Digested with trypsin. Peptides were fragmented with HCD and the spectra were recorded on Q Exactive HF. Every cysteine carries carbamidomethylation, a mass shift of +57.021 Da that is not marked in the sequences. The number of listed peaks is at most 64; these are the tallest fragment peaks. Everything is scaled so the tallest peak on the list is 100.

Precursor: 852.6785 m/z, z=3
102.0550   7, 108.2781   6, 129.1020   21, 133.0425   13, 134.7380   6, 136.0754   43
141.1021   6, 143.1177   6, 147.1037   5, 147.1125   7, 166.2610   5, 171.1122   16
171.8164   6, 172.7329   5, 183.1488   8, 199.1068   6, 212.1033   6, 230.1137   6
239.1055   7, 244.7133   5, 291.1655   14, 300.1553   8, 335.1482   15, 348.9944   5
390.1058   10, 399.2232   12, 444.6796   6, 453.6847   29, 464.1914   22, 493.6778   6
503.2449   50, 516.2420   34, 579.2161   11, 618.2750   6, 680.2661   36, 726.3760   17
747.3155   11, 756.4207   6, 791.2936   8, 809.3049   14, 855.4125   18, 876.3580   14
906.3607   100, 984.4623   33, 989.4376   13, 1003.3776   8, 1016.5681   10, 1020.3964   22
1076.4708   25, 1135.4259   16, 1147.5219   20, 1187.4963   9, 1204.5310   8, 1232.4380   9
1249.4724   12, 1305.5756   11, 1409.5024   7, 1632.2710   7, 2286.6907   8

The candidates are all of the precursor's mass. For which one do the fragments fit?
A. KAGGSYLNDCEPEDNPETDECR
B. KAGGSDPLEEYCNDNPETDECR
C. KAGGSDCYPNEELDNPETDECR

Result: B, KAGGSDPLEEYCNDNPETDECR. Compare the matched b and y ions: 9 for A, 16 for B and 10 for C.

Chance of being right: 99%
Assignments: 102.0550 immonium E | 133.0425 immonium C(cam) | 136.0754 immonium Y | 212.1033 internal NP | 335.1482 y2 | 390.1058 internal CND | 444.6796 y7-H2O²⁺ | 453.6847 y7²⁺ | 464.1914 y3 | 516.2420 b6 | 579.2161 y4 | 680.2661 y5 | 726.3760 b8 | 791.2936 y6-H2O | 809.3049 y6 | 855.4125 b9 | 906.3607 y7 | 984.4623 b10 | 1003.3776 y8-NH3 | 1020.3964 y8 | 1135.4259 y9 | 1147.5219 b11 | 1232.4380 y10-NH3 | 1249.4724 y10 | 1409.5024 y11